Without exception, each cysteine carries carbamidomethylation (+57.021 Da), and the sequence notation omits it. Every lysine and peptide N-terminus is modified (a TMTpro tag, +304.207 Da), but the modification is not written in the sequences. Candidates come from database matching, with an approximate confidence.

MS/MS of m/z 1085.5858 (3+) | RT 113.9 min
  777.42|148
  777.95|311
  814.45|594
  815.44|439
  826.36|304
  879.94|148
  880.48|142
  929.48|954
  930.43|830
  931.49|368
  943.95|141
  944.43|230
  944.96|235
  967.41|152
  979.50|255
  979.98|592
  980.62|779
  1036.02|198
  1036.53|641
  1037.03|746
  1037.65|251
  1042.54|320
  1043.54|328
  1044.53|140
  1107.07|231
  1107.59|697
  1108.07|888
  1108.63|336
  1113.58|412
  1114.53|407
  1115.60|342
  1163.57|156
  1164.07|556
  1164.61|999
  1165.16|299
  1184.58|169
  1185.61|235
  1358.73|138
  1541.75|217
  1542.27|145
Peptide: LEQNAAALELTLDAEALAALDPLSDQVR (fairly confident, 90%)
Chemical formula: C135[13C]7H237N35[15N]2O49; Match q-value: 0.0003; Organism: Streptomyces formicae; Measured neutral mass: 3253.736 Da; Stretches of unproven order: L1-A14, P22-R28
Fragment ions: 814.45 = y7+; 879.94 = b14++; 929.48 = y8+; 944.43 = b15++; 979.98 = b16++; 1036.53 = b17++; 1042.54 = y9+; 1107.59 = b19++; 1113.58 = y10+; 1164.07 = b20++; 1184.58 = y11+

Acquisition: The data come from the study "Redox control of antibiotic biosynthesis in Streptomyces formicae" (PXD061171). The sample was obtained from Streptomyces formicae. Sample conditions: material: whole-cell biomass; medium: SFM agar; time: 5 days growth. The protein sample was treated with trypsin for digestion. Which instrument and fragmentation? Orbitrap Eclipse and CID. The fragment scans are low resolution (about ±0.5 m/z).